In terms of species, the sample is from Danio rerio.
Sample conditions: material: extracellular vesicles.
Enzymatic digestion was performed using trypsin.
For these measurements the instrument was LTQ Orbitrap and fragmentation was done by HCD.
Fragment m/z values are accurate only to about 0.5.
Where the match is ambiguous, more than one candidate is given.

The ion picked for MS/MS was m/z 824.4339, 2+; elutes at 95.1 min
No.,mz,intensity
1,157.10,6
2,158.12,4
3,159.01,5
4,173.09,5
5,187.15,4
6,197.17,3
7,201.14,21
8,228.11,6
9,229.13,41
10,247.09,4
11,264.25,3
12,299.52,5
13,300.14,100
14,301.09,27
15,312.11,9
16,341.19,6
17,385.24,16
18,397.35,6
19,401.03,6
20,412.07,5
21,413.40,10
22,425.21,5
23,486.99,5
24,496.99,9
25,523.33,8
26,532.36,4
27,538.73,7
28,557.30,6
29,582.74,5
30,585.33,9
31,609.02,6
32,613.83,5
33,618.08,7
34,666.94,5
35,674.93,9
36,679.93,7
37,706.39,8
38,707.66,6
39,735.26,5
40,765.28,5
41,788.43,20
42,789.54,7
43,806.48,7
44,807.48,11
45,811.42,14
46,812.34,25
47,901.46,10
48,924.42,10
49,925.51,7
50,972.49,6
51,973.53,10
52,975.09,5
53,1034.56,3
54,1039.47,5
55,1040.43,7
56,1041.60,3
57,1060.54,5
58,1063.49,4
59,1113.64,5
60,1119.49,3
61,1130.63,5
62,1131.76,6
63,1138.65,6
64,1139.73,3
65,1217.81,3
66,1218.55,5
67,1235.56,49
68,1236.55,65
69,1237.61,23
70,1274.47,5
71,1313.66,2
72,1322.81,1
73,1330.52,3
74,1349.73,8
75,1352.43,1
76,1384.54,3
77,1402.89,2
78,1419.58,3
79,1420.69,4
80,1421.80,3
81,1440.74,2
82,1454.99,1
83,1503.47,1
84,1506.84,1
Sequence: VEALPVDLPEHIASAS [confident]
Modifications: none
Formula: C73H118N18O25
Calculated mass: 1646.8516 Da
Precursor error: +1.0 ppm
Matched intensity: 42%
Backbone bonds with an ion: 10 of 15
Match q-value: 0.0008
Precursor neutral mass: 1646.853 Da
Peptide ends: one end was not made by the enzyme
Residues whose order the peaks leave open: V1-E2, P9-E10, H11-I12, S14-S16
Ions assigned:
- 159.01: y2-H2O
- 201.14: a2
- 229.13: b2
- 247.09: y3-NH3
- 264.25: y3
- 300.14: b3
- 385.24: a4
- 413.40: b4
- 585.33: y6
- 674.93: y13++
- 706.39: b7-H2O
- 811.42: y8
- 924.42: y9
- 925.51: y9 iso1
- 1039.47: y10
- 1063.49: b10
- 1138.65: y11
- 1139.73: y11 iso1
- 1235.56: y12
- 1313.66: b12